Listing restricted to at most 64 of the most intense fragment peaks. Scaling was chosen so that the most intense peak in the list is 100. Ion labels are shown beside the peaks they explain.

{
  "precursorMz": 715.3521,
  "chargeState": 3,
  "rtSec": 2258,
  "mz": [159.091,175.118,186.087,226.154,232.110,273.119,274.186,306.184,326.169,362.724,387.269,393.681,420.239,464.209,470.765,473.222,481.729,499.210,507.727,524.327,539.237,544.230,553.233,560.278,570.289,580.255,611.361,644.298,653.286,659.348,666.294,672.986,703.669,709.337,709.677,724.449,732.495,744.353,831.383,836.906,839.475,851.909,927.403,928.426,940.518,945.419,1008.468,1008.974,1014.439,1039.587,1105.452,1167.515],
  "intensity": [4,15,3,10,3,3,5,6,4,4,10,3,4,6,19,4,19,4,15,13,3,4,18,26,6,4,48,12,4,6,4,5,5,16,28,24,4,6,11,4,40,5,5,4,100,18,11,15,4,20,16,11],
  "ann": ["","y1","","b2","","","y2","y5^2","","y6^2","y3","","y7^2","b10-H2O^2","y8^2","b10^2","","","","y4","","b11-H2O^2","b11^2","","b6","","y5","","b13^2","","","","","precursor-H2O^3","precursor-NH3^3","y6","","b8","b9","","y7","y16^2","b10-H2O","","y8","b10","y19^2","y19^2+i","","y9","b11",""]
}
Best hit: KPTDGASSSNC(cam)VTDISHLVR
Est. probability: 0.99
Runners-up: n/a
Share of listed intensity explained: 76%; Backbone bonds with an ion: 16 of 19; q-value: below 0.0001; Protein: Nuclear autoantigenic sperm protein (NASP, P49321); Species: Homo sapiens; Order not fixed by the main ion series: T3-D4, G5-A6

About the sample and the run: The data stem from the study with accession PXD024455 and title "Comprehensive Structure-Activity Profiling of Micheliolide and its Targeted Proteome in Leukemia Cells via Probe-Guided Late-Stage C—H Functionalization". The sample was taken from Homo sapiens. Sample details: strain: M9-ENL1; material: cell lysate; extract: neutravidin pull-down with biotinylated micheliolide probe. Protease: trypsin. The measurements used Q Exactive Plus as the mass spectrometer and HCD for fragmentation.